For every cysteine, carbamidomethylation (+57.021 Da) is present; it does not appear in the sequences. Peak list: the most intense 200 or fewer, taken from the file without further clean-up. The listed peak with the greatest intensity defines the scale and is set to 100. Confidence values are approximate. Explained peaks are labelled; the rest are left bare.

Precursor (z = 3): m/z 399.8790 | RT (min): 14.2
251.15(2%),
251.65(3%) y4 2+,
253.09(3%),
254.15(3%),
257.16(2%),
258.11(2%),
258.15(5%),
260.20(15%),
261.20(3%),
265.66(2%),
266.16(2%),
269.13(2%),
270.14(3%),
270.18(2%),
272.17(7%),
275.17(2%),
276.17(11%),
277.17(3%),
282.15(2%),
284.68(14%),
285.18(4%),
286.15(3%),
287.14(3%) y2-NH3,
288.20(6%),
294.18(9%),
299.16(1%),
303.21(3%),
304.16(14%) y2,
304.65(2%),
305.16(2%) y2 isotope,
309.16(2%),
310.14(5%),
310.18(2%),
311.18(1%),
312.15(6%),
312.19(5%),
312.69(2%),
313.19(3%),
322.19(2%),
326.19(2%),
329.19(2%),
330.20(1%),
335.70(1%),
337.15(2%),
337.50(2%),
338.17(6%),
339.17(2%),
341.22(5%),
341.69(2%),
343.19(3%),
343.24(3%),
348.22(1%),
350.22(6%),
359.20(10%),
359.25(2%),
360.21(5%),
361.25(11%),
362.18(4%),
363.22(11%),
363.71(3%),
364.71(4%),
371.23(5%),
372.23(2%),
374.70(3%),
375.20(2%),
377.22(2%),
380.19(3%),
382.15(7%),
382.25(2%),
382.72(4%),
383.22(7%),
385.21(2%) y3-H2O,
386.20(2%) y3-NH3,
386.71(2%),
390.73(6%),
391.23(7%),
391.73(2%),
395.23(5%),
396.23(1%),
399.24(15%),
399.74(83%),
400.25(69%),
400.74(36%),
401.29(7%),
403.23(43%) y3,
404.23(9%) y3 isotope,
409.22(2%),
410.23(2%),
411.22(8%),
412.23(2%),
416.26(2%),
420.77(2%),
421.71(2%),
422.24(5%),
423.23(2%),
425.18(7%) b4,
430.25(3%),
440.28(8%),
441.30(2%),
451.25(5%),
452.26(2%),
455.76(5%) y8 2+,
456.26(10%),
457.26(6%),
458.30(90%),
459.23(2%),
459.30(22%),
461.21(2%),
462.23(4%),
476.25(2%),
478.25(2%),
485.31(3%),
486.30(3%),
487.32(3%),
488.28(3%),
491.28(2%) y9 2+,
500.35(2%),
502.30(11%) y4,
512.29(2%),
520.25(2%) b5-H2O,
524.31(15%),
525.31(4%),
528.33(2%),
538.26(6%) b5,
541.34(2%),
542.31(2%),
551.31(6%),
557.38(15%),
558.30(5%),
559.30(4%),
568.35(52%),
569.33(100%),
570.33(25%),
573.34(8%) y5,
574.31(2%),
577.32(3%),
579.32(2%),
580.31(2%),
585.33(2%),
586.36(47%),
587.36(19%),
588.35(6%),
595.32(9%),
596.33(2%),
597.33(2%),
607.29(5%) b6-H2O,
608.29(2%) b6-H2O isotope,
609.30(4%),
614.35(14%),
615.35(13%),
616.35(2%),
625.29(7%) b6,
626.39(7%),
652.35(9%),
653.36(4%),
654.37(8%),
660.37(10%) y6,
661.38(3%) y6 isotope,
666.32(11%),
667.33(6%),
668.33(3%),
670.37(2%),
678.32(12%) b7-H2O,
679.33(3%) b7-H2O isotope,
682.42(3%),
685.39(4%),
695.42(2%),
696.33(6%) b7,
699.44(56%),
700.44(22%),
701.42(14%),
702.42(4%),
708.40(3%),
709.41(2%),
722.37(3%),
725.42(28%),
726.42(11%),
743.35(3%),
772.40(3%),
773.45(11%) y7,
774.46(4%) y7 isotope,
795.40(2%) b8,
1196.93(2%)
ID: DTAHLSAVVER 0.99
Modifications: none
Chemical formula: C50H84N16O18
Monoisotopic mass: 1196.6149 Da
Explained intensity: 13%
Bonds covered: 8 of 10
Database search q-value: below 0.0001
Organism: Myxococcus xanthus
Observed mass: 1196.615 Da
Residues the ladder does not order: D1-T2, E10-R11

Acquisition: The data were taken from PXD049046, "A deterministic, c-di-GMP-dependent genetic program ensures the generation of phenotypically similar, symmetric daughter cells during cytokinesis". Source organism: Myxococcus xanthus. Sample conditions: material: cells; treatment: biotin 100 µM and cephalexin 35 µg/ml; time: 4 h; medium: 1% CTT liquid medium; extract: streptavidin enrichment of biotinylated proteins, on-bead tryptic digest. Protease for the digest: trypsin. Which instrument and fragmentation? Orbitrap Exploris 480 and HCD.